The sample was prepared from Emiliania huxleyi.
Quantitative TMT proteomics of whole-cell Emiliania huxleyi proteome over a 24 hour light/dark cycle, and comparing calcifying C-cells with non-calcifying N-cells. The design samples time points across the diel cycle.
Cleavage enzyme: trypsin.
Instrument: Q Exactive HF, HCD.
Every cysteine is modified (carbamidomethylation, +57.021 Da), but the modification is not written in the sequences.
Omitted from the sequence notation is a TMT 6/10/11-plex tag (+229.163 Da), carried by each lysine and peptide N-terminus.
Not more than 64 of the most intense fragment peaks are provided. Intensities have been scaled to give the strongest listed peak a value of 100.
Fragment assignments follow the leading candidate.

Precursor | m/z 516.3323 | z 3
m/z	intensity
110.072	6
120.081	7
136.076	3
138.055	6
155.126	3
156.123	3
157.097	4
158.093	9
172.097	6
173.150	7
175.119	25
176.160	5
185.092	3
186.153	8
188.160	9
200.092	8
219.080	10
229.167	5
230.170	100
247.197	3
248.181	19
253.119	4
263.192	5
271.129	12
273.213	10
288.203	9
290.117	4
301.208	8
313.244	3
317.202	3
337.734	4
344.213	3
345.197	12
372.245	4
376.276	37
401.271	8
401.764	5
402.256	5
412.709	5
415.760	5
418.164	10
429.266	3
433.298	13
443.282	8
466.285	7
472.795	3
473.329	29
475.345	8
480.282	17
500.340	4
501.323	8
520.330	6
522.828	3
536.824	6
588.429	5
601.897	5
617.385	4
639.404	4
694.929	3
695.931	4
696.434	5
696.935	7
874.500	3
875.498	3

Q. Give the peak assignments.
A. 376.276 -> y1, 475.345 -> y2, 588.429 -> y3, 601.897 -> y6²⁺, 345.197 -> b1, 415.760 -> b3²⁺, 480.282 -> b4²⁺, 536.824 -> b5²⁺, 317.202 -> a1, 230.170 -> tag ion

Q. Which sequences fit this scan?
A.
1) DKQELVK	98%

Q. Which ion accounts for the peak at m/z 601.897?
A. You are looking at y6²⁺ at m/z 601.897, which corresponds to the last 6 residues (KQELVK), charge 2+.

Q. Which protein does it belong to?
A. P-type Ca(2+) transporter (EHUX00137_LOCUS10170, A0A7S3RYH1), residues 714 to 720 (other genes whose proteins hold it: 3).

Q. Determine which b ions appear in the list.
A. b1, b3, b4 and b5.

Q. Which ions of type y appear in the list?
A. y1, y2, y3 and y6.